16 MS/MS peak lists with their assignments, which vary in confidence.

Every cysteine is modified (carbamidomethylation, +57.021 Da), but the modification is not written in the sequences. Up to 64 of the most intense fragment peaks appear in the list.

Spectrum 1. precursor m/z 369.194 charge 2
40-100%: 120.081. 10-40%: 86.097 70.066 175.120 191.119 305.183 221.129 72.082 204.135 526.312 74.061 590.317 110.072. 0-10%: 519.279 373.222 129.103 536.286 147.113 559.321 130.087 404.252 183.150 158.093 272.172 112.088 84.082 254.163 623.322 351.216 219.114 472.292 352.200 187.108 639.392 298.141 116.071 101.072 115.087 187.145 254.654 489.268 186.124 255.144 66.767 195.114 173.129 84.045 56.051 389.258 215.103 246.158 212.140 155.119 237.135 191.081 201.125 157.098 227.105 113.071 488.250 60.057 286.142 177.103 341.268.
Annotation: 72.08 -> Imm-V, 74.06 -> Imm-T, 84.08 -> Imm-K-17, 120.08 -> Imm-F, 129.10 -> y1-18, 130.09 -> y1-17, 147.11 -> y1, 173.13 -> internal-VT-28, 186.12 -> y2-18, 187.11 -> y2-17, 191.12 -> a2, 201.13 -> internal-VT, 204.14 -> y2, 215.10 -> internal-DV, 219.11 -> b2, 286.14 -> internal-ADV, 305.18 -> y3, 404.25 -> y4, 519.28 -> y5, 590.32 -> y6
ID: FADVTGK
Certainty: 98%
Neutral mass: 736.373 Da

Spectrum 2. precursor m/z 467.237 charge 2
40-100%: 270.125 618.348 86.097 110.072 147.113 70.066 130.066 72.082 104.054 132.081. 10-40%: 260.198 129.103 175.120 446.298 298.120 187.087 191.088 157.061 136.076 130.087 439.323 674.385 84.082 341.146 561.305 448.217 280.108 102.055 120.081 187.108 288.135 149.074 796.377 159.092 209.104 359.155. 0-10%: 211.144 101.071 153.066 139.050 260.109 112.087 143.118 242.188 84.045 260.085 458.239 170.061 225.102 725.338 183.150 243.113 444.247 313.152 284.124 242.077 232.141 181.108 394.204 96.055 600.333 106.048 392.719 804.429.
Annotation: 72.08 -> Imm-V, 84.05 -> Imm-E-18, 84.08 -> Imm-K-17, 86.10 -> Imm-L/I, 102.06 -> a1, 129.10 -> y1-18, 130.09 -> y1-17, 147.11 -> y1, 159.09 -> Imm-W, 242.19 -> y2-18, 260.20 -> y2, 288.14 -> a2, 298.12 -> b2-18, 359.16 -> internal-GDSV, 394.20 -> y7-17^2+, 446.30 -> y4, 600.33 -> y6-18, 618.35 -> y6, 804.43 -> y7
ID: EWGDSVLK
Certainty: 85%
Neutral mass: 932.459 Da

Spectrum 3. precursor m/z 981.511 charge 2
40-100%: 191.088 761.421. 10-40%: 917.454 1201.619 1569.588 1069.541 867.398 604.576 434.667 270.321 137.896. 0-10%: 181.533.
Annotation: no ion series assigned
ID: no reliable match
Neutral mass: 1961.007 Da

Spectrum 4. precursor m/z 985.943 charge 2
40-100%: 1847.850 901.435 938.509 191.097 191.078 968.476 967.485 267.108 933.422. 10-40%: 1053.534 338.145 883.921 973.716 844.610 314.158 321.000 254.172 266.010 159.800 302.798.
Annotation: no ion series assigned
ID: unassigned
Neutral mass: 1969.871 Da

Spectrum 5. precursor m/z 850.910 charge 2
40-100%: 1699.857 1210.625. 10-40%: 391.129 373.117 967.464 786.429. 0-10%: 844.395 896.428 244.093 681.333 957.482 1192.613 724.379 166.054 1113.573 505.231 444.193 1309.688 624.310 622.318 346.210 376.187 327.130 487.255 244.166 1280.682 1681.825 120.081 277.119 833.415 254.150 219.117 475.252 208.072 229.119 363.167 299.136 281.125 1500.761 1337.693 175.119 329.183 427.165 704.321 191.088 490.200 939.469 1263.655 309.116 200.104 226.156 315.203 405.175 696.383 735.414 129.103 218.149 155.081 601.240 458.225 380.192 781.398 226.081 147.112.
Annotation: no ion series assigned
ID: unassigned
Neutral mass: 1699.805 Da

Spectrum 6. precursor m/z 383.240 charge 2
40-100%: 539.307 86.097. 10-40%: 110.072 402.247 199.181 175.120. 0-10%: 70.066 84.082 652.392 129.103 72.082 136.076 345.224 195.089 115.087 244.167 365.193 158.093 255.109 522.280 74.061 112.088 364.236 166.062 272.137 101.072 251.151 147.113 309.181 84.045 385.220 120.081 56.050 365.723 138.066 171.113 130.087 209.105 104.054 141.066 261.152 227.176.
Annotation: 86.10 -> Imm-L/I, 110.07 -> Imm-H, 112.09 -> Imm-R-17, 158.09 -> y1-17, 171.11 -> internal-GL, 175.12 -> y1, 195.09 -> internal-HG, 199.18 -> a2, 227.18 -> b2, 251.15 -> internal-IH, 345.22 -> y3, 364.24 -> b3, 365.19 -> internal-IHGG, 385.22 -> y4-17, 402.25 -> y4, 522.28 -> y5-17, 539.31 -> y5, 652.39 -> y6
ID: LIHGGLR
Certainty: 40%
Lower-ranked matches: LLHGGLR (40%)
Neutral mass: 764.465 Da

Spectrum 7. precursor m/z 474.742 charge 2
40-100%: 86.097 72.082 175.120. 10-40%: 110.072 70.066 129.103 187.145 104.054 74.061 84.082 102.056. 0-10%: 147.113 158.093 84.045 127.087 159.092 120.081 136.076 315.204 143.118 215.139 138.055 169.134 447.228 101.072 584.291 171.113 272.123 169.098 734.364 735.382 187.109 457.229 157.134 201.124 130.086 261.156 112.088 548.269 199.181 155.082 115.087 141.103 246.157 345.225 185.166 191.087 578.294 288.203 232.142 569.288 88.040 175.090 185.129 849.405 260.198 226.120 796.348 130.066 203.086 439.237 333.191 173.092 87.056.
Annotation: 74.06 -> Imm-T, 84.08 -> Imm-K-17, 86.10 -> Imm-L/I, 88.04 -> Imm-D, 129.10 -> y1-18, 130.09 -> y1-17, 147.11 -> y1, 159.09 -> Imm-W, 187.11 -> y2-17, 187.15 -> a2, 215.14 -> b2, 261.16 -> y3, 548.27 -> y6
ID: ITWTADGGK
Certainty: 80%
Neutral mass: 947.469 Da

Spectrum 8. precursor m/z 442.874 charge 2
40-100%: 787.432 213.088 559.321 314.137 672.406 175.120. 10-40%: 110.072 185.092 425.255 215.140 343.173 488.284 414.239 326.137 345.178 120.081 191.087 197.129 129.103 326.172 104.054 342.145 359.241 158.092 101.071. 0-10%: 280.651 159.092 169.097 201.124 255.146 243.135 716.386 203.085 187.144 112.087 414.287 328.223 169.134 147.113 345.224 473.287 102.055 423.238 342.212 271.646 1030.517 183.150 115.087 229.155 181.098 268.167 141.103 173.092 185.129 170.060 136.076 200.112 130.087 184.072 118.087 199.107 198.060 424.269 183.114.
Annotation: no ion series assigned
ID: unidentified
Neutral mass: 883.733 Da

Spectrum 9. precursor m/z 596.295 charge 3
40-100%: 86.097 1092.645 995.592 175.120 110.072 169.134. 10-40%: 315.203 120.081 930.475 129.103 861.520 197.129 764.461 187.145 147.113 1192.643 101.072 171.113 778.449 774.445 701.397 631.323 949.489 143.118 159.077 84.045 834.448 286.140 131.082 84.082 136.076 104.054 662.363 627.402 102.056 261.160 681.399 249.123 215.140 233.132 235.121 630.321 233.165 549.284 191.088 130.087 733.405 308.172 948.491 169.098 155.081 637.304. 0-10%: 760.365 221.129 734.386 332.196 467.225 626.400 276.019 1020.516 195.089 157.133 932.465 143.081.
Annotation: no ion series assigned
ID: unassigned
Neutral mass: 1785.863 Da

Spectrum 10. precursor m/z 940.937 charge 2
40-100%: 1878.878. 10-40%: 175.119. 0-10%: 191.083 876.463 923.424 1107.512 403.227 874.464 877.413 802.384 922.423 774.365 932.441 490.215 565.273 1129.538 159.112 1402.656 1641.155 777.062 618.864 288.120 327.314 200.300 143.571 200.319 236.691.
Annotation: no ion series assigned
ID: no reliable match
Neutral mass: 1879.859 Da

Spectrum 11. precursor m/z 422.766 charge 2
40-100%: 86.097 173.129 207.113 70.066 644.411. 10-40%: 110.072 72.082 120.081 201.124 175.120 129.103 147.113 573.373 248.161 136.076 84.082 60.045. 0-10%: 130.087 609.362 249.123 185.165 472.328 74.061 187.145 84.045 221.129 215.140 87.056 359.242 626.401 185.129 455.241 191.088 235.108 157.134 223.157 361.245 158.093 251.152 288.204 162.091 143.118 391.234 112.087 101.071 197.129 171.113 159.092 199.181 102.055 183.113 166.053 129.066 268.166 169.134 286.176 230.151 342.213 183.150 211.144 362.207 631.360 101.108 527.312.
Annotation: 60.05 -> a1, 74.06 -> Imm-T, 86.10 -> Imm-L/I, 112.09 -> Imm-R-17, 157.13 -> internal-LA-28, 158.09 -> y1-17, 173.13 -> a2, 175.12 -> y1, 183.11 -> b2-18, 185.13 -> internal-LA, 187.15 -> internal-TL-28, 197.13 -> internal-TL-18, 201.12 -> b2, 215.14 -> internal-TL, 268.17 -> internal-LAT-18, 286.18 -> internal-LAT, 288.20 -> y2, 342.21 -> y3-17, 359.24 -> y3, 472.33 -> y4, 573.37 -> y5, 626.40 -> y6-18, 644.41 -> y6
ID: SLATLALR
Certainty: 95%
Neutral mass: 843.517 Da

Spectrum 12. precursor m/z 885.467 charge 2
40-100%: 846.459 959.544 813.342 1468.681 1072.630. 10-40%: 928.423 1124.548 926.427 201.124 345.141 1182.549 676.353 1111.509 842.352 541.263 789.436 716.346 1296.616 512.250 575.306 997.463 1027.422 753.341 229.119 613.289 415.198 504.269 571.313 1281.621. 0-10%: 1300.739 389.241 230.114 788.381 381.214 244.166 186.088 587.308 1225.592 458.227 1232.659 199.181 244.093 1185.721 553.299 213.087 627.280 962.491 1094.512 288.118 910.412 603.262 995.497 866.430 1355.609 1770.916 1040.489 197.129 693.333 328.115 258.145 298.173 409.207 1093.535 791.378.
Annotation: no ion series assigned
ID: unidentified
Neutral mass: 1768.919 Da

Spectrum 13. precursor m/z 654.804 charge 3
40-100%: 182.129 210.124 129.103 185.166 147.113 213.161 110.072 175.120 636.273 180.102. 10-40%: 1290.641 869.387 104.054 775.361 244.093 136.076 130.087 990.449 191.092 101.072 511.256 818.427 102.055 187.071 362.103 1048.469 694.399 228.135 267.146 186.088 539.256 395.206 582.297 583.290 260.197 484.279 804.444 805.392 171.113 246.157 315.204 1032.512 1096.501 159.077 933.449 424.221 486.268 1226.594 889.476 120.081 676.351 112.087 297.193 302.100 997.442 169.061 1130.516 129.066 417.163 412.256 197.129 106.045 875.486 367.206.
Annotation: no ion series assigned
ID: no peptide assigned
Neutral mass: 1961.390 Da

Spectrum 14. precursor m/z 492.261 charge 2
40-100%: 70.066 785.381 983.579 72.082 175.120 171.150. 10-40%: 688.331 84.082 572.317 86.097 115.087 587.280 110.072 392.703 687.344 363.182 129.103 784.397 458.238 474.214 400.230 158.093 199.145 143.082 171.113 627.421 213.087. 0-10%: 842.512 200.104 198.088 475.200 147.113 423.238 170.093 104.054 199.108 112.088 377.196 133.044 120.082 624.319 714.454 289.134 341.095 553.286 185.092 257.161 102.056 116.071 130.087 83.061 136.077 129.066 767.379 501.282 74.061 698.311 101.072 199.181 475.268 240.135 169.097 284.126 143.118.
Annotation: 70.07 -> Imm-P, 72.08 -> Imm-V, 74.06 -> Imm-T, 102.06 -> Imm-E, 112.09 -> Imm-R-17, 158.09 -> y1-17, 171.11 -> internal-PT-28, 171.15 -> a2, 175.12 -> y1, 199.11 -> internal-PT, 199.15 -> b2, 284.13 -> internal-EGP, 458.24 -> y4, 587.28 -> y5, 688.33 -> y6, 767.38 -> y7-18, 785.38 -> y7
ID: VVPTEGPER
Certainty: 90%
Neutral mass: 982.507 Da

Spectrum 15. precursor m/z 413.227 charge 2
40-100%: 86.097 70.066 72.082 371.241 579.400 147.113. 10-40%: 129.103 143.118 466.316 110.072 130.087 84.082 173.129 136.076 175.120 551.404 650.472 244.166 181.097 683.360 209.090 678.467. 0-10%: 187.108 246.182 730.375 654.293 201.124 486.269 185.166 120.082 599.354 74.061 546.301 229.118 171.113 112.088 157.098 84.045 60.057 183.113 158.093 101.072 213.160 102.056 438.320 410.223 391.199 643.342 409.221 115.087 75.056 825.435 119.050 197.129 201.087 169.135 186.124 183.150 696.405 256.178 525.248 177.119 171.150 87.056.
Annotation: 70.07 -> Imm-P, 72.08 -> Imm-V, 84.05 -> Imm-E-18, 86.10 -> Imm-L/I, 102.06 -> a1, 112.09 -> Imm-R-17, 158.09 -> y1-17, 175.12 -> y1, 209.09 -> b2-18, 256.18 -> y2-18, 371.24 -> y3, 486.27 -> y4, 599.35 -> y5, 696.41 -> y6
ID: EPLDPVR
Certainty: 85%
Neutral mass: 824.439 Da

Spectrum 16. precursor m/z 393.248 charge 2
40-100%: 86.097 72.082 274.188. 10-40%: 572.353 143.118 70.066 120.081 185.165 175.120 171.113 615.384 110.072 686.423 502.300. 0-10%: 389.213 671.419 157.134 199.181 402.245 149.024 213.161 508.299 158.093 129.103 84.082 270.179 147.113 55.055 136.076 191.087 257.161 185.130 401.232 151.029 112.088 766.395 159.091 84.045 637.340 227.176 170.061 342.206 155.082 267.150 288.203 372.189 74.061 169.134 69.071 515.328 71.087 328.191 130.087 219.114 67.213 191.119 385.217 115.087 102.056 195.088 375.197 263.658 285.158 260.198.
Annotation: 72.08 -> Imm-V, 86.10 -> Imm-L/I, 112.09 -> Imm-R-17, 143.12 -> a2, 157.13 -> internal-AI-28, 158.09 -> y1-17, 171.11 -> b2, 175.12 -> y1, 185.13 -> internal-AI, 199.18 -> internal-IL-28, 227.18 -> internal-IL, 257.16 -> y2-17, 274.19 -> y2, 342.21 -> internal-ILD, 372.19 -> y3-17, 389.21 -> y3, 502.30 -> y4, 615.38 -> y5, 686.42 -> y6
ID: VAILDVR
Certainty: 70%
Lower-ranked matches: VALLDVR (25%)
Neutral mass: 784.481 Da

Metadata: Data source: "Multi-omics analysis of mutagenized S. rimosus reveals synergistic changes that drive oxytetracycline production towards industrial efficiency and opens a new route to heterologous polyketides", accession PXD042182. Sample species: Streptomyces rimosus subsp. rimosus. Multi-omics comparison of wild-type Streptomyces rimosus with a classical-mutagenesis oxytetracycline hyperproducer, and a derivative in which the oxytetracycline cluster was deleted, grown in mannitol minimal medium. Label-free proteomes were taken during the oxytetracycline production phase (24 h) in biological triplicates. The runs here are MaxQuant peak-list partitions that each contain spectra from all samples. enzyme=trypsin. Run on Q Exactive HF. The software merged each recognised isotope cluster into one peak at charge 1.